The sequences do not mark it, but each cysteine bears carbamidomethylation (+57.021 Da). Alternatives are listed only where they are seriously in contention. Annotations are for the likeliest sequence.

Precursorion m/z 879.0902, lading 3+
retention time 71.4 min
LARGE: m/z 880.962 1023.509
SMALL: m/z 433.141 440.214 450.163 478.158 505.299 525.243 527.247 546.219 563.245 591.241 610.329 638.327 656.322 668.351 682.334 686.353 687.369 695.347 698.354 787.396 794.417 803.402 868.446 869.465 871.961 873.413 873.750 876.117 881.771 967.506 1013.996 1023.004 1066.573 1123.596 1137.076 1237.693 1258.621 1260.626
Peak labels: {"y6": 698.354, "y12": 1258.621, "y13 2+ +L": 686.353, "y15 2+ +YA": 803.402, "y19 2+": 1023.004, "b4": 478.158, "b5 +I": 591.241, "y7-NH3": 794.417, "y19-H2O 2+": 1013.996, "b5-CH4SO": 527.247, "a4": 450.163, "a5": 563.245, "precursor-NH3 3+": 873.413, "internal PNEV": 440.214, "precursor-NH3 3+ isotope": 873.750, "y19 2+ isotope": 1023.509}
Sequences that fit: {"M[Oxidation]SENIPNEVYALGAFDGLHTVEGR": "fairly confident"}
Mods: oxidation on M1; Chemical formula: C114H175N31O39S; Theoretical neutral mass: 2634.2384 Da; Cleavages seen: 6 of 23; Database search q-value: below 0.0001; Protein match: Pantetheinase (VNN1, O95497); Residues: 369-392; Protein's organism: Homo sapiens; Measured neutral mass: 2634.249 Da; Order not fixed by the main ion series: M1-N4, P6-V9, Y10-A11, G13-L18, H19-R24

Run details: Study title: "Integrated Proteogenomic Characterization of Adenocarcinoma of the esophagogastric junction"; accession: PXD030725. The sample was prepared from Homo sapiens. Sample conditions: material: esophagogastric junction tissue. Digestion protease: trypsin. Measured on autoflex.